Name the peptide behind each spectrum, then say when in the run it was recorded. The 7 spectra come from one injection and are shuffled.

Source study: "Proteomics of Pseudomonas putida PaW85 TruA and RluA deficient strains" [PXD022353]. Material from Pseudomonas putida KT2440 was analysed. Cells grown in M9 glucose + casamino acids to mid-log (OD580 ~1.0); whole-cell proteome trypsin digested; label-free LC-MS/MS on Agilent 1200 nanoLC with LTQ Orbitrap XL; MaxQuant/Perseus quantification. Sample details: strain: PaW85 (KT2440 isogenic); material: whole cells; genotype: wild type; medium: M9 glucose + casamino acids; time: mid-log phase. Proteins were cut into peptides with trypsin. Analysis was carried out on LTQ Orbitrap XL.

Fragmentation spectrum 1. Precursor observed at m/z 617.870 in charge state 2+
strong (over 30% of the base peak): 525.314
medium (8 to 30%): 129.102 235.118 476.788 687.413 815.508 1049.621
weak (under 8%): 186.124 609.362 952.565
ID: GKPHKQTIIGR, strong, 90%
What each peak is:
687.413  y6
815.508  y7
952.565  y8
476.788  y8 2+
1049.621  y9
525.314  y9 2+
186.124  b2
609.362  precursor-NH3 2+
235.118  int. PH
tR = 29.8 min

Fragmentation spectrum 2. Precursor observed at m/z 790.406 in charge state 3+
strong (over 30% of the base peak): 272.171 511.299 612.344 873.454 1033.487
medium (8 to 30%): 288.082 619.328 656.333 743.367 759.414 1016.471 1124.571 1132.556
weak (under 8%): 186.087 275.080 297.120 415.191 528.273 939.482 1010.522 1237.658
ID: TAGGQLQSPVANLVC(cam)NFTPAAPR, very strong, 99%
What each peak is:
272.171  y2
511.299  y5
612.344  y6
759.414  y7
873.454  y8
1033.487  y9
1132.556  y10
415.191  b5
528.273  b6
656.333  b7
743.367  b8
939.482  b10
1010.522  b11
1124.571  b12
1237.658  b13
1016.471  y9-NH3
186.087  int. GQ
275.080  int. C(cam)N
tR = 204.4 min

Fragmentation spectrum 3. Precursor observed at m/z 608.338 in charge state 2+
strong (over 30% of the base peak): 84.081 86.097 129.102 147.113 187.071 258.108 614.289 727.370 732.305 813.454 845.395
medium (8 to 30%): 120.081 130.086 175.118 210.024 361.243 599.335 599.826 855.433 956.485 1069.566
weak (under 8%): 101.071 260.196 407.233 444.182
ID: RDGDAVIQTLK, very strong, 99%
What each peak is:
147.113  y1
260.196  y2
361.243  y3
444.182  b4
614.289  b6
727.370  b7
855.433  b8
956.485  b9
1069.566  b10
129.102  y1-H2O
130.086  y1-NH3
599.335  precursor-H2O 2+
599.826  precursor-NH3 2+
187.071  int. DA
84.081  imm. K-NH3
86.097  imm. L/I
101.071  imm. Q
tR = 76.4 min

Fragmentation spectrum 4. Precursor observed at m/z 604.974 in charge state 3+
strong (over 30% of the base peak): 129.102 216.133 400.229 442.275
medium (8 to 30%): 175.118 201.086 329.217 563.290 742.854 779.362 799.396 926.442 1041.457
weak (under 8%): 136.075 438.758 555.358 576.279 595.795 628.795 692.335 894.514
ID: SKIDISKDFSEYPAGR, very strong, 99%
What each peak is:
175.118  y1
400.229  y4
563.290  y5
692.335  y6
779.362  y7
926.442  y8
1041.457  y9
628.795  y11 2+
742.854  y13 2+
799.396  y14 2+
216.133  b2
329.217  b3
576.279  y10-H2O 2+
136.075  imm. Y
tR = 115.1 min

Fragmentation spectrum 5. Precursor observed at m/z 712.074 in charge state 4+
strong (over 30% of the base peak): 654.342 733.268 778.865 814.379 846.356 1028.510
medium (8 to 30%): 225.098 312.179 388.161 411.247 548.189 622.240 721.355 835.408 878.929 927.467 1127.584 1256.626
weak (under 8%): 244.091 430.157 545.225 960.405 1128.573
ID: SHYC(cam)GQLNESLDGQEVTLC(cam)GWVHR, very strong, 99%
What each peak is:
312.179  y2
411.247  y3
654.342  y5
814.379  y6
927.467  y7
1028.510  y8
1127.584  y9
1256.626  y10
721.355  y12 2+
778.865  y13 2+
835.408  y14 2+
878.929  y15 2+
225.098  b2
388.161  b3
548.189  b4
733.268  b6
846.356  b7
960.405  b8
545.225  b9 2+
244.091  int. NE
430.157  int. DGQE
tR = 159.3 min

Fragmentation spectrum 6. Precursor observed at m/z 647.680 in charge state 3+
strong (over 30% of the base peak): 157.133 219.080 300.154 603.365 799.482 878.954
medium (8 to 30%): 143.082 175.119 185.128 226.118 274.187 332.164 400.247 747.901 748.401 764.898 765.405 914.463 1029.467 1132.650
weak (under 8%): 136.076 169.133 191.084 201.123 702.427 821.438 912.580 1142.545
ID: LADIGSDHGYLPVALMLR, very strong, 99%
What each peak is:
175.119  y1
603.365  y5
702.427  y6
799.482  y7
400.247  y7 2+
912.580  y8
1132.650  y10
764.898  y14 2+
821.438  y15 2+
878.954  y16 2+
914.463  y17 2+
185.128  b2
300.154  b3
1029.467  b10
1142.545  b11
157.133  a2
136.076  imm. Y
765.405  y14 2+ M+1
tR = 205.2 min

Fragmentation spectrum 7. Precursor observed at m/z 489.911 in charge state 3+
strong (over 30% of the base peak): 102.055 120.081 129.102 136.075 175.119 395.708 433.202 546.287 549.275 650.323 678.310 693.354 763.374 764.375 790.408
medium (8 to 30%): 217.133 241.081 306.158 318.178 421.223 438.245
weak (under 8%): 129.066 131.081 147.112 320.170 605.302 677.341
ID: RYTQEPFLDNGK, very strong, 99%
What each peak is:
147.112  y1
318.178  y3
433.202  y4
546.287  y5
693.354  y6
790.408  y7
395.708  y7 2+
320.170  b2
549.275  b4
678.310  b5
129.102  y1-H2O
650.323  a5
102.055  imm. E
120.081  imm. F
136.075  imm. Y
tR = 85.8 min